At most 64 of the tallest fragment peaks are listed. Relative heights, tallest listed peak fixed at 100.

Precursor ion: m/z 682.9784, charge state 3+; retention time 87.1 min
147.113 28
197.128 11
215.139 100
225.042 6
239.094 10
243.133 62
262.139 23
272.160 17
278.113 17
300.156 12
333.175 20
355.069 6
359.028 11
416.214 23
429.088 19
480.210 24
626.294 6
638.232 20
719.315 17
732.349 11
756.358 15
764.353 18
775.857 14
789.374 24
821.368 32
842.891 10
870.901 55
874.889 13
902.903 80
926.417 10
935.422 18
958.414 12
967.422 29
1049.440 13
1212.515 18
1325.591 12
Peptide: LEYNYNSH(cam)NVYIM(ox)ADK
Confidence: 0.65
Other candidates: none of these (prob. 0.35)
Neutral mass: 2045.913 Da
Marked peaks: y1 at 147.113, a2 at 215.139, b2 at 243.133, y2 at 262.139, int(YN) at 278.113, y3 at 333.175, y4-CH4SO at 416.214, y4 at 480.210, b11-NH3++ at 719.315, y12-CH4SO++ at 732.349, y6 at 756.358, y12++ at 764.353, b12-NH3++ at 775.857, y13-CH4SO++ at 789.374, y13++ at 821.368, y14-CH4SO++ at 870.901, y14++ at 902.903, y15-CH4SO++ at 935.422, y15-H2O++ at 958.414, y15++ at 967.422

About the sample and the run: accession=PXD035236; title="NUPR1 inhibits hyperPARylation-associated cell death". The sample originates from Homo sapiens. Recorded for this sample: strain: MiaPaCa-2; material: cell lysate immunoprecipitate; genotype: GFP-NUPR1 overexpression; treatment: control (complete DMEM); time: 24 h; extract: anti-GFP immunoprecipitation (GFP-Trap). Digestion enzyme: trypsin. Setup: Q Exactive Plus, HCD.